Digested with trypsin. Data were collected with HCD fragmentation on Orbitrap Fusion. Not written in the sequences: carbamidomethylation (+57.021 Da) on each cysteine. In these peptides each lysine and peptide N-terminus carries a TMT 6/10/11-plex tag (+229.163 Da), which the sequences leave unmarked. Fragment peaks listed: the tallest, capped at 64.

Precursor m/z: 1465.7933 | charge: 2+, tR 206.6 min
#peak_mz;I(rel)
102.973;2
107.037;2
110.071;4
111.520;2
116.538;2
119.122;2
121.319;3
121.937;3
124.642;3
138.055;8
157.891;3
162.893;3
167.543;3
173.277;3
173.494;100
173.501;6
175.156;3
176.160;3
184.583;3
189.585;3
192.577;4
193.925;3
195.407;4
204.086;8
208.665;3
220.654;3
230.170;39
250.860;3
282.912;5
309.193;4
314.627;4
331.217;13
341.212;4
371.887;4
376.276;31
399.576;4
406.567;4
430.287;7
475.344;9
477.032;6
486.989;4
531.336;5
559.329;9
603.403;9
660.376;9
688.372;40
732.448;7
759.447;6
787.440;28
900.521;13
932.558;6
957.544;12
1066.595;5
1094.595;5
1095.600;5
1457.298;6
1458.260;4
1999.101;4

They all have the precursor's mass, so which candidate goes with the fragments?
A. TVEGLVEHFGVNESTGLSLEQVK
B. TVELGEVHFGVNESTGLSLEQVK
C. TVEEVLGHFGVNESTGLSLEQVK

Answer C: TVEEVLGHFGVNESTGLSLEQVK. Totals of matched b and y ions: 10 for A, 10 for B and 13 for C.

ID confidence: very high
Identified fragments: 688.372 b(4), 230.170 tag ion, 376.276 y(1), 787.440 b(5), 900.521 b(6), 331.217 b(1), 957.544 b(7), 475.344 y(2), 559.329 b(3), 603.403 y(3), 660.376 a(4), 732.448 y(4), 430.287 b(2), 932.558 y(6), 759.447 a(5), 1095.600 b(8) isotope, 531.336 a(3), 1094.595 b(8), 110.071 immonium H